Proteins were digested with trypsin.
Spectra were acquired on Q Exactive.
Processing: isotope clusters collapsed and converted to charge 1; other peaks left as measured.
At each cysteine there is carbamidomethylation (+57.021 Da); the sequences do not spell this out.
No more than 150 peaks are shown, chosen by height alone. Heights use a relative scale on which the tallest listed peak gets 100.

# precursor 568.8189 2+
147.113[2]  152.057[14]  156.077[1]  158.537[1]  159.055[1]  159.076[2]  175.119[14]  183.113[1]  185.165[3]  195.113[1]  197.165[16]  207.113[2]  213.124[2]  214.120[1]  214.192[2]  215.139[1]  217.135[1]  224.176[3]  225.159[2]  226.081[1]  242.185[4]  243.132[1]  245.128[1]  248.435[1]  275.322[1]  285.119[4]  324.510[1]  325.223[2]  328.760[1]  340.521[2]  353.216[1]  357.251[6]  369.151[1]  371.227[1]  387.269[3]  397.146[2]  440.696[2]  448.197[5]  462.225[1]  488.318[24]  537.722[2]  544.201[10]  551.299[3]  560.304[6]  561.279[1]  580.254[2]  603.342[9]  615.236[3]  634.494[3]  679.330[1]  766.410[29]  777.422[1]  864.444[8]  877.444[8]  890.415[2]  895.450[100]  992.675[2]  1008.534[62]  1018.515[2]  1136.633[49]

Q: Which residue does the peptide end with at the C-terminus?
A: That is arginine (R).

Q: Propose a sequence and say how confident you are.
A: KIEYDTLVR (confident, 99%)

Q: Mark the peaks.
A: 175.119 is y1, 214.192 is a2, 215.139 is internal-TL, 224.176 is b2-H2O, 225.159 is b2-NH3, 242.185 is b2, 243.132 is internal-IE, 353.216 is b3-H2O, 371.227 is b3, 387.269 is y3, 488.318 is y4, 560.304 is p-NH3++, 603.342 is y5, 766.410 is y6, 877.444 is y7-H2O, 895.450 is y7, 1008.534 is y8, 1136.633 is p

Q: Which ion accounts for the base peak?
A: Assignment for m/z 895.450: y7, i.e. the last 7 residues (EYDTLVR), charge 1+.

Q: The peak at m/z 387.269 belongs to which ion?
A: The annotation at m/z 387.269 is y3, which stands for the last 3 residues (LVR), charge 1+.

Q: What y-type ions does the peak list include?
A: y1, y3, y4, y5, y6, y7 and y8.

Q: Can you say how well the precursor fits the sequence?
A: That is an error of -0.4 ppm, since the calculated m/z is 568.8191.